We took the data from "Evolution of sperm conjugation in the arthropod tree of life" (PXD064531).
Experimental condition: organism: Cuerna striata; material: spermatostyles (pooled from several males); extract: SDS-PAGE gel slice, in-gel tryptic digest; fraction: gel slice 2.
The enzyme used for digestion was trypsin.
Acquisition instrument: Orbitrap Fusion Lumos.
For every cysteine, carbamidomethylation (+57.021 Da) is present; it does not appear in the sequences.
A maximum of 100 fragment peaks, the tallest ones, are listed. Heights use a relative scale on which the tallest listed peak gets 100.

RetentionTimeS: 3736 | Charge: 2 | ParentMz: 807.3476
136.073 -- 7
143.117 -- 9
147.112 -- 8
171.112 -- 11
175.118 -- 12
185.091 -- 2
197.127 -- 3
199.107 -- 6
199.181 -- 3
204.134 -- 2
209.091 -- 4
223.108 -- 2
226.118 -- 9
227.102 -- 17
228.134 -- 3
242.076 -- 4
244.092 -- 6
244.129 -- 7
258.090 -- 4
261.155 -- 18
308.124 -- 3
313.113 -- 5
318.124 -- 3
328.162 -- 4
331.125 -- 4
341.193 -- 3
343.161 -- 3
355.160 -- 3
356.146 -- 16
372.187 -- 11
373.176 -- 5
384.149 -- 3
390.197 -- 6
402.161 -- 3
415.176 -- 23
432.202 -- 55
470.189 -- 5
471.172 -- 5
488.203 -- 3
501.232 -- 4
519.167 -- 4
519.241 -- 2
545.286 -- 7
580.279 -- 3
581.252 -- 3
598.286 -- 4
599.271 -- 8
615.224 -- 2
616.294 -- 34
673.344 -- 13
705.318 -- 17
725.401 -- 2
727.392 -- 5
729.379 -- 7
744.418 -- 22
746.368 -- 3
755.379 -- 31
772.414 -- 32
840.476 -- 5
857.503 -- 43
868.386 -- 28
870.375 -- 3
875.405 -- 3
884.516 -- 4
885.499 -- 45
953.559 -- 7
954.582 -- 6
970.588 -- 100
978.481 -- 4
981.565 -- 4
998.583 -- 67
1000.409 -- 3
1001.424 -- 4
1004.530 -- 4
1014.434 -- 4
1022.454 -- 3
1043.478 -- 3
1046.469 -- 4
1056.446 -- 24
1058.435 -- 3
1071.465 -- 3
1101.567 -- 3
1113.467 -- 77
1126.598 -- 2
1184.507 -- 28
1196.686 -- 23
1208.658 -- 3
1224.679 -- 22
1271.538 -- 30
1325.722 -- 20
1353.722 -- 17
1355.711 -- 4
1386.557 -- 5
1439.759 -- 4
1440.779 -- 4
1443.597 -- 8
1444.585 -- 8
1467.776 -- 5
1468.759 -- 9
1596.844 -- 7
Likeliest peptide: VAGDSAGGMYCIPCR (confidence 99%)
PTMs: only the fixed ones; Formula: C65H104N20O22S3; Calculated mass: 1612.6796 Da; Error: +0.6 ppm; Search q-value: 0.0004; Precursor neutral mass: 1612.681 Da; Order taken from the database: V1-A2, G8-M9, P13-C14
Fragment annotation:
mz,ion
143.117,a2
171.112,b2
175.118,y1
228.134,b3
244.092,internal AGD
318.124,y2-NH3
331.125,internal AGDS
343.161,b4
415.176,y3-NH3
432.202,y3
501.232,b6
545.286,y4
705.318,y5
868.386,y6
1056.446,y8
1113.467,y9
1184.507,y10
1271.538,y11
1386.557,y12
1443.597,y13